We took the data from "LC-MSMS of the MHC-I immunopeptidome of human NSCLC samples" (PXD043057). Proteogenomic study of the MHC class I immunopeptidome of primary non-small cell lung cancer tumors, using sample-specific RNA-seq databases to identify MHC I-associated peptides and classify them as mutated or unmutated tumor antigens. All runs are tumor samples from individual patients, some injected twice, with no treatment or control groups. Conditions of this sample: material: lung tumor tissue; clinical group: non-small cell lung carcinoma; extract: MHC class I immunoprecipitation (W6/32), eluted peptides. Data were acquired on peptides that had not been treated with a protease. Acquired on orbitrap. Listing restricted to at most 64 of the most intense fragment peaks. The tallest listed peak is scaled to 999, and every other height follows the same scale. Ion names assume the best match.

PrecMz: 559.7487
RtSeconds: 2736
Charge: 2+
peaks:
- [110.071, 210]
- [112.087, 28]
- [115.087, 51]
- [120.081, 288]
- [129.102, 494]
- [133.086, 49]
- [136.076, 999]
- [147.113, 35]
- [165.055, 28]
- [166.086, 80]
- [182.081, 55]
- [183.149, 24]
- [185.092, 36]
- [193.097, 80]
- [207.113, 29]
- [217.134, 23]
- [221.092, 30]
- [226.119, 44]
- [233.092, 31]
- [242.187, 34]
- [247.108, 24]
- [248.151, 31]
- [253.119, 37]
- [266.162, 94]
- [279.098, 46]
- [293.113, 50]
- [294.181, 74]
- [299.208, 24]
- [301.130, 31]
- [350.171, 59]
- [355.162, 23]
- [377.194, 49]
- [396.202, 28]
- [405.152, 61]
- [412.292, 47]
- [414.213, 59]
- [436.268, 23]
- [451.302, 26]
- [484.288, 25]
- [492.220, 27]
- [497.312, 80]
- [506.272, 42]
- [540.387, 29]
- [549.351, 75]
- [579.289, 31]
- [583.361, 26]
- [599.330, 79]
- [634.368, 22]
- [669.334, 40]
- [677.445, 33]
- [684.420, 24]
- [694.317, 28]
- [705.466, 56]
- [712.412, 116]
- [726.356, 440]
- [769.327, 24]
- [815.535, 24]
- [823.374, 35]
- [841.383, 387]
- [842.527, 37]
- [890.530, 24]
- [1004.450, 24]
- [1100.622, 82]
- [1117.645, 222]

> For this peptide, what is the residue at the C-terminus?
The residue is phenylalanine (F).

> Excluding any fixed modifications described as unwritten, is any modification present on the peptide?
Negative.

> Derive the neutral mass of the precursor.
By the relation M = (m/z − 1.00728) × 2, M is 1117.483 Da.

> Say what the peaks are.
112.087 -> imm. R-17, 120.081 -> imm. F, 136.076 -> imm. Y, 166.086 -> y1, 185.092 -> internal-PS, 193.097 -> internal-GY-28, 221.092 -> internal-GY, 253.119 -> y2, 279.098 -> internal-YD, 350.171 -> y3, 377.194 -> internal-GYR, 492.220 -> internal-DGYR, 506.272 -> y4, 669.334 -> y5, 726.356 -> y6, 769.327 -> b7, 823.374 -> y7-18, 841.383 -> y7, 1004.450 -> y8

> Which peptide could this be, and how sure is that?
{"GGYDGYRPSF": "99%"}
Likely co-fragmented peptide: LYHKGLLKF/2 at m/z 559.84, with 294.181 -> y2, 414.213 -> b3, 599.330 -> b5, 705.466 -> y6, 712.412 -> b6, 842.527 -> y7